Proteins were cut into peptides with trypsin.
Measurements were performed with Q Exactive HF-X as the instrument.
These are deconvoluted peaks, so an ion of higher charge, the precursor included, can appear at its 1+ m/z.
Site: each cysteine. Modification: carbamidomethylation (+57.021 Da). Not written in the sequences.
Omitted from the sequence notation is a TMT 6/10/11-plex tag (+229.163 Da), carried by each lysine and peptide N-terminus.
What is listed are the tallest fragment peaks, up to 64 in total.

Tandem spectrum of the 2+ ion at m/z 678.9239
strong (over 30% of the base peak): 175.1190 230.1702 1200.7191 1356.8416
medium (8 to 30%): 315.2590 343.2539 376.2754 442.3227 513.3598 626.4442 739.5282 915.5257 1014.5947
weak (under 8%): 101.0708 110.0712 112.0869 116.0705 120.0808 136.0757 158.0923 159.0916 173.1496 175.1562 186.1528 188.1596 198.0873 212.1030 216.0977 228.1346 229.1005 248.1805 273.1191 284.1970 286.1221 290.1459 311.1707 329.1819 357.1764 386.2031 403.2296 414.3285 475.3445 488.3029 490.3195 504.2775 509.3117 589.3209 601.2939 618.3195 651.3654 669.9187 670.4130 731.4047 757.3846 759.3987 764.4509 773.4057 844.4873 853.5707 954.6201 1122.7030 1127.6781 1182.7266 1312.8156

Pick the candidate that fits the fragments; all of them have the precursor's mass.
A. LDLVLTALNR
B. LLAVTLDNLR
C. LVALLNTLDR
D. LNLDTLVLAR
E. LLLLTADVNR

It is C, LVALLNTLDR. Ion types: b and y; matched: 4 for A, 6 for B, 17 for C, 4 for D and 4 for E.

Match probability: 99%
Annotation: [(1356.84, "precursor"), (175.12, "y1"), (230.17, "whole tag"), (343.25, "b1"), (626.44, "b4"), (1014.59, "y9"), (513.36, "b3"), (442.32, "b2"), (739.53, "b5"), (915.53, "y8"), (315.26, "a1"), (853.57, "b6"), (844.49, "y7"), (731.40, "y6"), (1182.73, "b9"), (954.62, "b7"), (273.12, "y2-NH3"), (112.09, "immonium R-NH3"), (158.09, "y1-NH3"), (228.13, "LN internal"), (284.20, "VAL internal"), (618.32, "y5"), (216.10, "NT internal"), (414.33, "a2"), (329.18, "LNT internal"), (198.09, "NT-H2O internal"), (601.29, "y5-NH3"), (504.28, "y4"), (670.41, "precursor-NH3++"), (290.15, "y2"), (669.92, "precursor-H2O++"), (386.20, "y3-NH3"), (403.23, "y3"), (311.17, "LNT-H2O internal")]